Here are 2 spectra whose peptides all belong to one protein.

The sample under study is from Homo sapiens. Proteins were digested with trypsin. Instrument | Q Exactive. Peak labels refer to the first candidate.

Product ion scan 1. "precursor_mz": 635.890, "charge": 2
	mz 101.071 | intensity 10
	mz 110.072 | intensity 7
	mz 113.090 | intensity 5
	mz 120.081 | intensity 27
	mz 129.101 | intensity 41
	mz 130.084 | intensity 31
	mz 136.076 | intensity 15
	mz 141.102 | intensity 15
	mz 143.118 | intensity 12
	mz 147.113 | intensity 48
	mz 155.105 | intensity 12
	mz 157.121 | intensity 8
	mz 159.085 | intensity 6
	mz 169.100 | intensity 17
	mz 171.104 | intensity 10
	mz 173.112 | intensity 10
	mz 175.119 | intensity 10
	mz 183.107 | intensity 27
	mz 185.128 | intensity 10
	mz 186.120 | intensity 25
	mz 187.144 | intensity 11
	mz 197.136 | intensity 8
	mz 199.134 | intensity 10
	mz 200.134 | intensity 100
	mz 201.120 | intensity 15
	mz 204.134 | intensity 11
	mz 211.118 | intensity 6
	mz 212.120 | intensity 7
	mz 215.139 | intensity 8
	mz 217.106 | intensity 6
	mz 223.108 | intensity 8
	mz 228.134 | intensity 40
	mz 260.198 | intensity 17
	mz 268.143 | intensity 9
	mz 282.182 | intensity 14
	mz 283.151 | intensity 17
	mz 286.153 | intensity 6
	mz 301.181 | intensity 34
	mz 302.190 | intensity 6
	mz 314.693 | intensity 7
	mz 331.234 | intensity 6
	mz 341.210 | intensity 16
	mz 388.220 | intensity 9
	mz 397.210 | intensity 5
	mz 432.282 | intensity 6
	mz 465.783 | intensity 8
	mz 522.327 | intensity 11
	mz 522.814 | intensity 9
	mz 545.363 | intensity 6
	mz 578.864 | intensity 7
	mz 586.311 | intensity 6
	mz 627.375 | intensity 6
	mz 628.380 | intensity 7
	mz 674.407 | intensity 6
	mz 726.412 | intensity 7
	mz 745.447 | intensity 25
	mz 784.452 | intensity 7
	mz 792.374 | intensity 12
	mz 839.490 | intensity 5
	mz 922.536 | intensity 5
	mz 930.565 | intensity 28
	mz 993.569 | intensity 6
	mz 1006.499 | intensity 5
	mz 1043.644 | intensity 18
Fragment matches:
147.113 → y1
260.198 → y2
331.234 → y3
432.282 → y4
545.363 → y5
674.407 → y6
745.447 → y7
930.565 → y8
465.783 → y8++
1043.644 → y9
522.327 → y9++
578.864 → y10++
228.134 → b2
726.412 → b6
839.490 → b7
129.101 → y1-H2O
130.084 → y1-NH3
922.536 → b8-H2O
993.569 → b9-H2O
627.375 → p-NH3++
Call: NLLK[Carbamidomethyl]AELTALK
P(correct): 0.90

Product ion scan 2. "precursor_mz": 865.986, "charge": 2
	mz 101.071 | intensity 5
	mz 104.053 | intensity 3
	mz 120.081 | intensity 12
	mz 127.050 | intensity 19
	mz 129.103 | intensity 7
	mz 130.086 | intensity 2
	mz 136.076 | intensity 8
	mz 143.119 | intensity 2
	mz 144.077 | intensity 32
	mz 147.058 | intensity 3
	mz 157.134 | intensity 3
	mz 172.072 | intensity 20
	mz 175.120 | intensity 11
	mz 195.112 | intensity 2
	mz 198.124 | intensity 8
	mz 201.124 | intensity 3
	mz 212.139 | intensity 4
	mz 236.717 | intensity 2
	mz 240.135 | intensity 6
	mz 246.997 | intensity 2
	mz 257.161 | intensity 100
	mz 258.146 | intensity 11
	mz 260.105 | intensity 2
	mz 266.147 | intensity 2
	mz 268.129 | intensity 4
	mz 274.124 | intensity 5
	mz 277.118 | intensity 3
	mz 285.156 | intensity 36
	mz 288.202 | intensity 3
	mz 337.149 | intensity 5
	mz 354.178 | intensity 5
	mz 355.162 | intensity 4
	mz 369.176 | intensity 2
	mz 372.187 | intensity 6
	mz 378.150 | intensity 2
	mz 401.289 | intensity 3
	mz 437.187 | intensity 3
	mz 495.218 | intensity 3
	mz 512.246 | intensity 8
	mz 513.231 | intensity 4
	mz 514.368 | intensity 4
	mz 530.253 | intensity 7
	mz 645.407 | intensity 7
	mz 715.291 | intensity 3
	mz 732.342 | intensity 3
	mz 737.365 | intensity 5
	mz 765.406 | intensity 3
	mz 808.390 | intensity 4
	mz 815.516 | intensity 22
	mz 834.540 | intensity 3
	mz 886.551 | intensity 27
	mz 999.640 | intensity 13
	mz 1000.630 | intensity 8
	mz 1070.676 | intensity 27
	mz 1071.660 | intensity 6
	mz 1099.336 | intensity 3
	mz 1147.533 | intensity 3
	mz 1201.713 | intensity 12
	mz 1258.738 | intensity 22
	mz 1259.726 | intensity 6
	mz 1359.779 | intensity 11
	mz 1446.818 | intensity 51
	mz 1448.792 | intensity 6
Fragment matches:
175.120 → y1
288.202 → y2
401.289 → y3
514.368 → y4
645.407 → y5
815.516 → y7
886.551 → y8
999.640 → y9
1070.676 → y10
1201.713 → y11
1258.738 → y12
1359.779 → y13
1446.818 → y14
172.072 → b1
285.156 → b2
372.187 → b3
530.253 → b5
732.342 → b7
268.129 → b2-NH3
354.178 → b3-H2O
355.162 → b3-NH3
512.246 → b5-H2O
513.231 → b5-NH3
144.077 → a1
257.161 → a2
201.124 → int IS
260.105 → int GMA
104.053 → imm(M)
Call: [Carbamidomethyl]-NISTGMAIAGIMLLLR
P(correct): 0.85
Runners-up: none of these (confidence 0.15)

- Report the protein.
  Protein C3orf33 (C3orf33, Q6P1S2).

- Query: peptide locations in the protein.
  NISTGMAIAGIMLLLR (39-54), NLLKAELTALK (200-210).

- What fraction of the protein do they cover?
  Sequence coverage: 27/294 residues, 9%.